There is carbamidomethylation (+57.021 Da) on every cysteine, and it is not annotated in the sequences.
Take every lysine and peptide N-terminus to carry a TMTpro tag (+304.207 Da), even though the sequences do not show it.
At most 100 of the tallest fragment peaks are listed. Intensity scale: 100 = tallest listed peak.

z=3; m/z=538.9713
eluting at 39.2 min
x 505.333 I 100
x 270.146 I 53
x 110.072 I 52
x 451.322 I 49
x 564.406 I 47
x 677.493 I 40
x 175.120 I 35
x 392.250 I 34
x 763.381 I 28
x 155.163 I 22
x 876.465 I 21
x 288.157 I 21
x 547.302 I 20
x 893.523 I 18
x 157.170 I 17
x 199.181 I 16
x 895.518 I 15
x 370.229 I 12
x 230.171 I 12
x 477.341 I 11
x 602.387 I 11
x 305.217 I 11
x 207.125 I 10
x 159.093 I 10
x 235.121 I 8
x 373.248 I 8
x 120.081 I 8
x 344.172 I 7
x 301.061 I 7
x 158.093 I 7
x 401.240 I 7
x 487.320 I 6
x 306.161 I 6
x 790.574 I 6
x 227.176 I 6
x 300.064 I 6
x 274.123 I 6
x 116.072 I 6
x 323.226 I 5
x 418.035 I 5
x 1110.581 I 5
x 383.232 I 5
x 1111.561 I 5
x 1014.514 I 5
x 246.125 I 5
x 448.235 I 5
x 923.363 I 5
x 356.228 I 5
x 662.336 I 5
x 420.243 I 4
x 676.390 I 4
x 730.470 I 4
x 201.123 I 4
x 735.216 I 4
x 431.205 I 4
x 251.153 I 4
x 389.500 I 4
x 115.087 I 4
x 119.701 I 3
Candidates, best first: {"SLPHITDVSWR": "99%"}
Modifications: only the fixed ones | Chemical formula: C67[13C]7H116N18[15N]2O20 | Calculated monoisotopic mass: 1613.8850 Da | Observed mass: 1613.892 Da | Residues whose order the peaks leave open: S9-W10
Fragment ions: 175.120 y1, 448.235 y3, 547.302 y4, 662.336 y5, 763.381 y6, 876.465 y7, 1110.581 y9, 392.250 b1, 505.333 b2, 602.387 b3, 370.229 b4^2, 158.093 y1-NH3, 344.172 y2-NH3, 431.205 y3-NH3, 487.320 b2-H2O, 477.341 a2, 207.125 internal PH-CO, 235.121 internal PH, 246.125 internal SW-CO, 251.153 internal HI, 274.123 internal SW, 110.072 Imm-H, 159.093 Imm-W, 305.217 whole tag

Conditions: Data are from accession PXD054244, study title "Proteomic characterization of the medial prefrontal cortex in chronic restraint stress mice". Species of origin: Mus musculus. Proteins were subjected to digestion with trypsin. Spectrometer: Orbitrap Fusion Lumos.